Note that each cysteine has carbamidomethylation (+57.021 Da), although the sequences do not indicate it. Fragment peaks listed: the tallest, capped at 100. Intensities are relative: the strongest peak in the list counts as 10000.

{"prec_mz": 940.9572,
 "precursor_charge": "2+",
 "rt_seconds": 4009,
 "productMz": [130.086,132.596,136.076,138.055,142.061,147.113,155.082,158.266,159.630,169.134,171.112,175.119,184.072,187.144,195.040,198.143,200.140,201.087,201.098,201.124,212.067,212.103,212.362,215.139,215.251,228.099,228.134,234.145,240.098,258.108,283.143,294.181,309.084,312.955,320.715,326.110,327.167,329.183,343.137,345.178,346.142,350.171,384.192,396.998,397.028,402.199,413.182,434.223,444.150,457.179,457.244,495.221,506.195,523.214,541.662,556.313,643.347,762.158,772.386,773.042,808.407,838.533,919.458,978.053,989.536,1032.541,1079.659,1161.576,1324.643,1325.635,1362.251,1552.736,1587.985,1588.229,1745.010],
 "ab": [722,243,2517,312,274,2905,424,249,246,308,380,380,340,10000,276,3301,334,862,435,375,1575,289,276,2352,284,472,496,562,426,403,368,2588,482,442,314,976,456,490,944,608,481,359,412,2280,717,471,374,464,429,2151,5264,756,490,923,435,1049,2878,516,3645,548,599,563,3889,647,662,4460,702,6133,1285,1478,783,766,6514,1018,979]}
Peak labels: 147.113 y1 +K; 294.181 y2 +F; 457.244 y3 +Y; 556.313 y4 +V; 643.347 y5 +S; 772.386 y6 +E; 919.458 y7 +F; 1032.541 y8 +L; 1161.576 y9 +E; 1324.643 y10 +Y; 1552.736 y12 +NN; 215.139 b2 +TI; 329.183 b3 +N; 130.086 y1-NH3; 187.144 a2; 200.140 IN-CO internal; 228.134 IN internal; 343.137 NNN internal; 350.171 SVY internal; 136.076 imm Y; 1325.635 y10 13C
Best match: TINNNYELFESVYFK - very strong
Elemental formula: C88H125N19O27
Theoretical neutral mass: 1879.8992 Da
Explained intensity: 58%
Backbone bonds with an ion: 12 of 14
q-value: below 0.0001
Neutral mass: 1879.900 Da
Order taken from the database: T1-I2

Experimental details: Organism of origin: Schistosoma mansoni. The sample: material: esophageal fragment; time: adult, 45 days after mouse infection. Proteins were digested with trypsin.